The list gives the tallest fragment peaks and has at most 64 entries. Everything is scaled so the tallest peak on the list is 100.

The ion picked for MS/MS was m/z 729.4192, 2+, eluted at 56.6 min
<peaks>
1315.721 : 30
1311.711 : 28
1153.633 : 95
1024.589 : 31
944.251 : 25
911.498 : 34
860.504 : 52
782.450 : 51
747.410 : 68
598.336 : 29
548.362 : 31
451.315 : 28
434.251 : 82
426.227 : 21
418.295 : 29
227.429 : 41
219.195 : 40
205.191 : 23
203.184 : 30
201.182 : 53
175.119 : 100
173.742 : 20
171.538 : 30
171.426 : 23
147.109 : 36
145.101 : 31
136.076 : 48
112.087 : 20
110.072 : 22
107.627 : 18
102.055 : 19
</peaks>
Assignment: (+304.21)-ELEALYFLR
How sure: 0.99
Mass error: +0.4 ppm
Intensity explained: 45%
Bond coverage: 6 of 8
Protein match: Electron transfer flavoprotein regulatory factor 1 (ETFRF1, A0A452FRN9)
Position in protein: 65-73
Taxon: Capra hircus
Measured neutral mass: 1456.824 Da
Order not shown by the fragments: Y6-L8
Identified fragments:
y1	175.12
y4	598.34
y6	782.45
y7	911.50
y8	1024.59
b1	434.25
b4	747.41
b5	860.50
imm. E	102.06
imm. R-NH3	112.09
imm. Y	136.08

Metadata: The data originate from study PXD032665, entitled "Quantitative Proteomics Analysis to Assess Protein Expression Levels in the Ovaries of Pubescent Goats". Organism(s): Capra hircus. Digest: trypsin. Spectra from Q Exactive HF.